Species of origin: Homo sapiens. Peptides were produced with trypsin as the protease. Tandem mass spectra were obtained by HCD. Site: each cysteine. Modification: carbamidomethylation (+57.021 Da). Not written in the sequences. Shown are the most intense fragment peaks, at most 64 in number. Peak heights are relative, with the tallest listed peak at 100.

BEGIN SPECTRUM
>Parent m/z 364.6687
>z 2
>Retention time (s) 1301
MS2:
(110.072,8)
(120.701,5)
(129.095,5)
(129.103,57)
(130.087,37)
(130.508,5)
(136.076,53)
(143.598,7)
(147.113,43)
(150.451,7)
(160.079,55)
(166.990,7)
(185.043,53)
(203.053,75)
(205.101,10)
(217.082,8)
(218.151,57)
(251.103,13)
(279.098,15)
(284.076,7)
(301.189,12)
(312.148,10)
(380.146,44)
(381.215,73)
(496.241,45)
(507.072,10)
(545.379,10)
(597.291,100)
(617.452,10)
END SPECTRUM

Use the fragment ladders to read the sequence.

The precursor sits at m/z 364.6687 with charge 2+, so the neutral mass is 727.323 Da.

y ions: C-terminus first, starting mass water plus a proton (19.018):
y1 147.113: +128.095 = K
y2 218.151: +71.038 = A
y3 381.215: +163.064 = Y
y4 496.241: +115.026 = D
y5 597.291: +101.050 = T
MH+ - last y ion: 131.04 = M

We match the spectrum to MTDYAK, calculated mass 727.321 Da.

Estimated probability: 99%
Assigned peaks:
597.291  y5
381.215  y3
218.151  y2
129.103  y1-H2O
136.076  immonium Y
496.241  y4
380.146  internal-TDY
147.113  y1
130.087  y1-NH3
279.098  internal-DY
251.103  internal-DY-CO
205.101  a2
217.082  internal-TD